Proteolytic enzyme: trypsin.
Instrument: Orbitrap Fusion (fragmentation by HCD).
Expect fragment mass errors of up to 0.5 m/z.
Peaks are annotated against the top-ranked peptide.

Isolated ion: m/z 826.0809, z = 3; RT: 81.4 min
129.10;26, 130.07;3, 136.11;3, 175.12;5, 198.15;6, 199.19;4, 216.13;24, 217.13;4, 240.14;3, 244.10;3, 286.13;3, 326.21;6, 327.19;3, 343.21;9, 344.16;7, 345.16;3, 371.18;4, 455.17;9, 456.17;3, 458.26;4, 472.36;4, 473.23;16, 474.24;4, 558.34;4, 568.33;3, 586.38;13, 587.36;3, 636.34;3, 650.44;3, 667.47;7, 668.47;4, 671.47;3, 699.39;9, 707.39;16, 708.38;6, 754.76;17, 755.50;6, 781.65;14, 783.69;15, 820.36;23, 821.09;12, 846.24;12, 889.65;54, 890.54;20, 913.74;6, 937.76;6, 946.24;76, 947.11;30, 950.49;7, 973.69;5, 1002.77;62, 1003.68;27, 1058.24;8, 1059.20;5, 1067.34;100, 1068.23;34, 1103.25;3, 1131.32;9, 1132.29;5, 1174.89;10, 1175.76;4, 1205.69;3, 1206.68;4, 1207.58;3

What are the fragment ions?
y1 +R	175.12
y5	636.34
y6 +A	707.39
y8 +QD	950.49
y11^2 +RNL	667.47
y13^2 +VE	781.65
y14^2 +E	846.24
y15^2 +S	889.65
y16^2 +L	946.24
y17^2 +I	1002.77
y18^2 +E	1067.34
y19^2 +K	1131.32
y20^2 +S	1174.89
y20^3	783.69
b2 +GA	129.10
b3 +S	216.13
b5 +KE	473.23
b6 +I	586.38
b7 +L	699.39
b9^2 +SE	458.26
b12^2 +VER	650.44
b3-18	198.15
b4-18	326.21
b5-18	455.17
b6-18	568.33
a7	671.47
y19^3 or b14-18^2	754.76
precursor-18^3	820.36
b5 iso1	474.24
b6 iso1	587.36
y6 iso1	708.38

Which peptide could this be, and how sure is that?
GASKEILSEVERNLQDAMQVCR
Assignment confidence: 0.99
Lower-ranked matches: -

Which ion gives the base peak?
m/z 1067.34 is assigned as y18^2, that is, the last 18 residues (EILSEVERNLQDAMQVCR), charge 2+.

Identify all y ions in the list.
y1, y5, y6, y8, y11, y13, y14, y15, y16, y17, y18, y19 and y20.

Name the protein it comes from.
T-complex protein 1 subunit gamma (Cct3, P80318), residues 378 to 399.